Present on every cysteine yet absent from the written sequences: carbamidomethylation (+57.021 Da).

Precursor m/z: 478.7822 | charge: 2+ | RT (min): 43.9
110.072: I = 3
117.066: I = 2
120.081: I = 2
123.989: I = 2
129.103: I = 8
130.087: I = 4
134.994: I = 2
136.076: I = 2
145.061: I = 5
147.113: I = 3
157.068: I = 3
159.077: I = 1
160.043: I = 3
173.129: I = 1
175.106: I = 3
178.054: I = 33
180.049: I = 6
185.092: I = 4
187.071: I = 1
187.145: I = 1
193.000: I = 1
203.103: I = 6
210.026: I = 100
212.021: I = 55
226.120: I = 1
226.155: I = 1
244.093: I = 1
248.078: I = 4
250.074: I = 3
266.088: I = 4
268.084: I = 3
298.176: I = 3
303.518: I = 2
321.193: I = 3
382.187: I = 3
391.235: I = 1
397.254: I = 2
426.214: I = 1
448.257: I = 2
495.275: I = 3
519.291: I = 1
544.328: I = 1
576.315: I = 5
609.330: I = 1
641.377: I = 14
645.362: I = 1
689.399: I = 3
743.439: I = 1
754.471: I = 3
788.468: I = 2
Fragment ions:
- 110.072: Imm-H
- 120.081: Imm-F
- 129.103: y1-H2O+
- 130.087: y1-NH3+
- 147.113: y1+
- 175.106: a2+
- 185.092: b2-H2O+
- 203.103: b2+
- 298.176: b3-H2O+
- 321.193: y5++
- 397.254: y3+
- 544.328: y4+
- 641.377: y5+
Best candidate: TTIPFHLK
Conf.: 99%
Mass error: +0.8 ppm
Intensity explained: 17%
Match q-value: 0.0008
Protein: Biotin carboxylase (accC, A0ABT6TEU1)
Location: 418-425
Stretches of unproven order: H6-L7
Likely interfering peptide: SGADADKVLGAGPFK/3 at m/z 478.25, with b2+ 145.061, y3+ 391.235, y4+ 448.257, y5+ 519.291, y6+ 576.315, y7+ 689.399, y8+ 788.468

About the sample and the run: The sample was prepared from Cohnella sp. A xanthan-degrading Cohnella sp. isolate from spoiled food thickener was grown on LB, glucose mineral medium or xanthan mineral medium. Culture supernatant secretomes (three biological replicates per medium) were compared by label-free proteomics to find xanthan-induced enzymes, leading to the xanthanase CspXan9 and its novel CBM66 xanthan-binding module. Sample details: strain: 56 VKM B-36720; genome: JAZDQE000000000; material: culture supernatant (secretome); extract: in-gel tryptic digest. Peptides were generated by digestion with trypsin. Measured on Q Exactive HF (HCD).